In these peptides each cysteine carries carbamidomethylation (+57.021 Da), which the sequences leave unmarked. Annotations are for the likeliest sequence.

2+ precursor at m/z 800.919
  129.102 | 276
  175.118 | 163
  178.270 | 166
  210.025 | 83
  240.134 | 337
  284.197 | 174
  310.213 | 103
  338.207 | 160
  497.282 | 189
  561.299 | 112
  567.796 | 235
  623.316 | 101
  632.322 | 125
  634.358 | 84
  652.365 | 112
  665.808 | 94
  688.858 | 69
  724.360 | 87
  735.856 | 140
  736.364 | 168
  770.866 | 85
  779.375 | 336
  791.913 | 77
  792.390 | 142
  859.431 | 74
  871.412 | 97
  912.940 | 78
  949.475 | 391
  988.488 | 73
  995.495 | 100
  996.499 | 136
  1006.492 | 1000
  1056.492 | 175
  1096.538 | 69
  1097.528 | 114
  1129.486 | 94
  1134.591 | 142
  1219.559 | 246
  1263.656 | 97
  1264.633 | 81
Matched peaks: y1 175.118, y5 561.299, y6 724.360, y8 949.475, y9 1006.492, y10 1134.591, y10^2+ 567.796, y11^2+ 632.322, y12^2+ 688.858, b3 338.207, b6 652.365, y9-H2O 988.488, y11-H2O^2+ 623.316, b6-H2O 634.358, a3 310.213, precursor-H2O^2+ 791.913
Match: [Gln->pyro-Glu]-QLIEKGPQYGSLER [very high, 99%]
PTMs: cyclisation to pyroglutamate on the N-terminus
Calculated mass: 1599.8257 Da
Matched intensity: 46%
Cleavages seen: 8 of 13
Source protein: Protein kinase C and casein kinase substrate in neurons protein 1 (Pacsin1, Q61644)
Stretches of unproven order: Q1-L2, P7-Q8, G10-E13

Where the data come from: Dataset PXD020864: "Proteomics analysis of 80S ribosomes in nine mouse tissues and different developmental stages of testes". The analysed material came from Mus musculus. Experimental condition: material: brain; time: adult; extract: 80S ribosome (monosome) proteins. Protein digestion was performed with trypsin. Peptides were fragmented with HCD and the spectra were recorded on Orbitrap Fusion Lumos.